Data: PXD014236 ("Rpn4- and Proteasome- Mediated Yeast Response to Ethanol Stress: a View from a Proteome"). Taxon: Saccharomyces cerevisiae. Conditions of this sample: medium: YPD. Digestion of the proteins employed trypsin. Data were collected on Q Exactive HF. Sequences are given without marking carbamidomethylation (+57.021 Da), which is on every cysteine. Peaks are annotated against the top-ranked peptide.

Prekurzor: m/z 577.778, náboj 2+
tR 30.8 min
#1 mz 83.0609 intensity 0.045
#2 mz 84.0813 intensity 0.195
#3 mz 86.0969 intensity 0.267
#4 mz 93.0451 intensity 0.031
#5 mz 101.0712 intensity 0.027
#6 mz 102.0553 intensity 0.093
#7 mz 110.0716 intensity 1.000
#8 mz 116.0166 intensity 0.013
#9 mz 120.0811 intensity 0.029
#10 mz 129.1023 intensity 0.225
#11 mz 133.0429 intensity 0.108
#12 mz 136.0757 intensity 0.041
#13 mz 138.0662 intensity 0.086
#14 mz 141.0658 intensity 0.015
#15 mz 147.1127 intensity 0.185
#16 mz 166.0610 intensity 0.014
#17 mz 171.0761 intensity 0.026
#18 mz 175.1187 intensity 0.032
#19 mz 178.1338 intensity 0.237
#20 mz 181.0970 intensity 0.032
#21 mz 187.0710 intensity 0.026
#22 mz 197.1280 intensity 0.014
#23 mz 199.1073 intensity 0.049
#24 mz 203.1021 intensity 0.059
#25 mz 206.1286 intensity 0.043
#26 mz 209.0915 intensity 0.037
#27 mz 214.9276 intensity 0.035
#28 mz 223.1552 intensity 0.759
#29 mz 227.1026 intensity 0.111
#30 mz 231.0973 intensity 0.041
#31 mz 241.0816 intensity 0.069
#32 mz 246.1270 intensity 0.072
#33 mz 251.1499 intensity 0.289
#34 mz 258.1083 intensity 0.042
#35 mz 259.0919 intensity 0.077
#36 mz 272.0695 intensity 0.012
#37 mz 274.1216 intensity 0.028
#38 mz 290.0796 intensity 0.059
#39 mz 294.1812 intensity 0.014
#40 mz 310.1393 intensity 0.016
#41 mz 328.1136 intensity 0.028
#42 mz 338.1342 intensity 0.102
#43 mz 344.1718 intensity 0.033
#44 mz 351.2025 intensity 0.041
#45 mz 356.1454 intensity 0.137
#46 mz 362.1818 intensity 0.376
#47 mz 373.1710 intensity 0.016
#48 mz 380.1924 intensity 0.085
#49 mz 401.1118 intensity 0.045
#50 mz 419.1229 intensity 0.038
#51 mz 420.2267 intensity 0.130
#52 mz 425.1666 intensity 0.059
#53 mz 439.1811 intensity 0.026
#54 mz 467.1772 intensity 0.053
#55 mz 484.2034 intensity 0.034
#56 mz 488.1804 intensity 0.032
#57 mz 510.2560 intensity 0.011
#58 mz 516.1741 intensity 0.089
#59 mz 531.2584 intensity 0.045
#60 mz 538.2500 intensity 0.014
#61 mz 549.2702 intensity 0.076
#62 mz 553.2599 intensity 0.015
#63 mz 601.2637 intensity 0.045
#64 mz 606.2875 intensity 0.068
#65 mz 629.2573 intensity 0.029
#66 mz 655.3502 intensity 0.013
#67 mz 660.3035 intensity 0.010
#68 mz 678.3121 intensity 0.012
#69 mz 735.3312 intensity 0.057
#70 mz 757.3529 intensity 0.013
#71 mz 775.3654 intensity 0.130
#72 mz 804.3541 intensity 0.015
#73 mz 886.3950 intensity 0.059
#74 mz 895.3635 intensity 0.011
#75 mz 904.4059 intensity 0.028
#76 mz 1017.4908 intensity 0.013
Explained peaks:
y1: 147.11
y3: 420.23
y4: 549.27
y5: 678.31
y6: 775.37
y7: 904.41
y8: 1017.49
b2: 251.15
b3: 380.19
b5: 606.29
b6: 735.33
b7: 895.36
y1-H2O: 129.10
y4-H2O: 531.26
y5-H2O: 660.30
y6-H2O: 757.35
y7-H2O: 886.40
b3-H2O: 362.18
b7-H2O 2+: 439.18
a2: 223.16
int(EP-CO): 199.11
int(EP-H2O): 209.09
int(EP): 227.10
int(EE-CO): 231.10
int(EE-H2O): 241.08
int(CL-CO): 246.13
int(EE): 259.09
int(EC-H2O): 272.07
int(CL): 274.12
int(EC): 290.08
int(EPE-H2O): 338.13
int(EPE): 356.15
int(EEC-H2O): 401.11
int(EEC): 419.12
int(PEEC): 516.17
int(PEECL): 629.26
imm. K-NH3: 84.08
imm. L/I: 86.10
imm. E: 102.06
imm. H: 110.07
imm. C(cam): 133.04
Likeliest peptide: HIEPEECLK
Estimated confidence: 99%
Chemical formula: C49H79N13O17S; Calculated mass: 1153.5438 Da; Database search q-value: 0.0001; Source protein: Adenine deaminase (AAH1, P53909); Protein positions: 146-154; Taxon: Saccharomyces cerevisiae; Stretches of unproven order: none